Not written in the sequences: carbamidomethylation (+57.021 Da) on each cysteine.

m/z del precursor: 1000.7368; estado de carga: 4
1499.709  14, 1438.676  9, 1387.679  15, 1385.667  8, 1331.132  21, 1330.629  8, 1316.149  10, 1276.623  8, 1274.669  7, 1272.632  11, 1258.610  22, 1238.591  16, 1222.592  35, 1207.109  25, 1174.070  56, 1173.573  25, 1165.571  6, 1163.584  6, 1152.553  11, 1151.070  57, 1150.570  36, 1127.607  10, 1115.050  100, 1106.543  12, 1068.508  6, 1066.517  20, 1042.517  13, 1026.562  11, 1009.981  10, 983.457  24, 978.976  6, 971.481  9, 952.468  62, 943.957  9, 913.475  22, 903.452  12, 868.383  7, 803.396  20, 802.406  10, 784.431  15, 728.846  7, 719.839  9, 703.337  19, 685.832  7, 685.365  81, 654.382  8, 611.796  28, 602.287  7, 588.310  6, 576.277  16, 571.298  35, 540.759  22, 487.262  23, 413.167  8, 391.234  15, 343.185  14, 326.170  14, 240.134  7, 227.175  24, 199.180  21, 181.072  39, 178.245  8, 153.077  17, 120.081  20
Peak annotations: 487.262: y4+ | 602.287: y5+ | 703.337: y6+ | 802.406: y7+ | 903.452: y8+ | 1066.517: y9+ | 1385.667: y12+ | 1499.709: y13+ | 952.468: y17++ | 1009.981: y18++ | 1115.050: y20++ | 1150.570: y21++ | 1207.109: y22++ | 1272.632: y23++ | 1316.149: y24++ | 181.072: b1+ | 571.298: b5+ | 983.457: b9+ | 540.759: b10++ | 576.277: b11++ | 1222.592: b12+ | 611.796: b12++ | 728.846: b14++ | 943.957: y17-NH3++ | 1106.543: y20-NH3++ | 1438.676: b14-H2O+ | 719.839: b14-H2O++ | 1173.573: b23-H2O++ | 153.077: a1+ | 240.134: int(PAA) | 326.170: int(PLD) | 391.234: int(PPPV) | 413.167: int(PAED) | 120.081: immonium F | 1151.070: y21++ iso1 | 1174.070: b23-H2O++ iso1
Interpretation: (carb)-HPPPVPAEDPAAFSMLAPLDPLGHNYGVYTVTDQSPR 0.90
Elemental formula: C180H267N47O55S; Calculated mass: 3998.9261 Da; Share of listed intensity explained: 67%; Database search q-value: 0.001; Protein match: Cartilage intermediate layer protein 2 (CILP2, Q8IUL8); Observed mass: 3998.918 Da

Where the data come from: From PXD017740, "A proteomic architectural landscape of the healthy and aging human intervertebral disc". Biological source: Homo sapiens. Conditions of this sample: material: intervertebral disc; extract: 4M guanidine hydrochloride extract, tryptic peptides; fraction: high pH reversed-phase fraction 2. Proteolysis: trypsin. MS/MS on Orbitrap Fusion Lumos, fragmentation by HCD.